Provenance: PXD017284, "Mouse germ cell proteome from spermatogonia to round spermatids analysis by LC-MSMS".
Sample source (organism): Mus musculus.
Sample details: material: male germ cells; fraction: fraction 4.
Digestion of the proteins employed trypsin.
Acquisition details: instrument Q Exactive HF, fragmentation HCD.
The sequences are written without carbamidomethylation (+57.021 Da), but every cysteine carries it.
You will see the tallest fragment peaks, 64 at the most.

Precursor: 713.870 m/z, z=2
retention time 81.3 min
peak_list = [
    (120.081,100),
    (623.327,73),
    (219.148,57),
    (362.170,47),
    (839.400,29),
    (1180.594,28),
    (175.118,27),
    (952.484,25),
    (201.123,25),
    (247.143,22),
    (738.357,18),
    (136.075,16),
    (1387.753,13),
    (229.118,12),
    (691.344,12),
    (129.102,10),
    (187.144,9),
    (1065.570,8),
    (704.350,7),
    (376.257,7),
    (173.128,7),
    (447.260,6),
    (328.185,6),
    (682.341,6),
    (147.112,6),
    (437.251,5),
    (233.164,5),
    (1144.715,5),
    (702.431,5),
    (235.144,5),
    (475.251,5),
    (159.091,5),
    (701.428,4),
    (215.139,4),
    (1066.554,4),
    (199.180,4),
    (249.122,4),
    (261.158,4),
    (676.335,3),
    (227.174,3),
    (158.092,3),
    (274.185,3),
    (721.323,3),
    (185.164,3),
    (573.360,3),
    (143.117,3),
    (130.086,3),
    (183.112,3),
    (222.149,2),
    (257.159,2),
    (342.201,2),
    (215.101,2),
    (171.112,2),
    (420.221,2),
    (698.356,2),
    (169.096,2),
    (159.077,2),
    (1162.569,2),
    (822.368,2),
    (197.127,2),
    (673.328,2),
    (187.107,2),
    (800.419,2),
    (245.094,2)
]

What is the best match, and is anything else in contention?
FVDILTN[Deamidated]WYVR
Conf.: firm

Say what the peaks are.
immonium F = 120.081, y4 = 623.327, a2 = 219.148, b3 = 362.170, y6 = 839.400, y9 = 1180.594, y1 = 175.118, y7 = 952.484, int. DI-28 = 201.123, b2 = 247.143, y5 = 738.357, immonium Y = 136.075, int. DI = 229.118, int. LT-28 = 187.144, y8 = 1065.570, a4 = 447.260, int. VDI = 328.185, y3 = 437.251, b4 = 475.251, immonium W = 159.091, int. LT = 215.139, int. IL-28 = 199.180, int. IL = 227.174, y1-17 = 158.092, y2 = 274.185, y5-17 = 721.323, y2-17 = 257.159, int. DIL = 342.201, int. VD = 215.101, y3-17 = 420.221, y6-17 = 822.368, int. LT-18 = 197.127, int. VD-28 = 187.107